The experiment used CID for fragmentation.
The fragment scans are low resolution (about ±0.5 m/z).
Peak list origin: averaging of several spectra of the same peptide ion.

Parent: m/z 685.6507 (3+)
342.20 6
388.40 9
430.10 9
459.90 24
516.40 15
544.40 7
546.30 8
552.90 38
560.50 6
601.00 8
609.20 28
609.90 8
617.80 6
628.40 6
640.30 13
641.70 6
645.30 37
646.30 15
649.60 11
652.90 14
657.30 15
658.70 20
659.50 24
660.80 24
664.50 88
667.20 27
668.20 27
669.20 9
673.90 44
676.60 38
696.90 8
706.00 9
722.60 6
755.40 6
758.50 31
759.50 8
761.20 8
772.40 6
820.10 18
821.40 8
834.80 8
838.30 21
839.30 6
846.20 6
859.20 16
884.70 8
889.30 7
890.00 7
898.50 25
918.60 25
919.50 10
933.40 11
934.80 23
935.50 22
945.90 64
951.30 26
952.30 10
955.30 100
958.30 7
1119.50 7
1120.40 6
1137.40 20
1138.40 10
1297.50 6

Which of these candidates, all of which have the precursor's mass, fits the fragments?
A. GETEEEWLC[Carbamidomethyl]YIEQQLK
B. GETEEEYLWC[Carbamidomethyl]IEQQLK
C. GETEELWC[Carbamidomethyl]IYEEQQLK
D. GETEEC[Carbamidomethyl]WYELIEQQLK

B. Matching the b and y ions to the spectrum gives 10 for A, 17 for B, 9 for C and 11 for D.

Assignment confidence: confident
Marked peaks: 388.40 = y3; 516.40 = y4; 645.30 = y5; 758.50 = y6; 918.60 = y7; 459.90 = y7^2; 552.90 = y8^2; 609.20 = y9^2; 755.40 = y11^2; 820.10 = y12^2; 884.70 = y13^2; 934.80 = y14^2; 546.30 = b5; 838.30 = b7; 951.30 = b8; 1137.40 = b9; 1297.50 = b10; 649.60 = b10^2; 706.00 = b11^2; 834.80 = b13^2; 898.50 = b14^2; 955.30 = b15^2; 628.40 = y5-NH3; 657.30 = b6-H2O; 933.40 = b8-H2O; 1119.50 = b9-H2O; 640.30 = b10-H2O^2; 696.90 = b11-H2O^2; 889.30 = b14-H2O^2; 945.90 = b15-H2O^2; 646.30 = y5 M+1; 759.50 = y6 M+1; 839.30 = b7 M+1; 919.50 = y7 M+1; 952.30 = b8 M+1; 1120.40 = b9-H2O M+1; 1138.40 = b9 M+1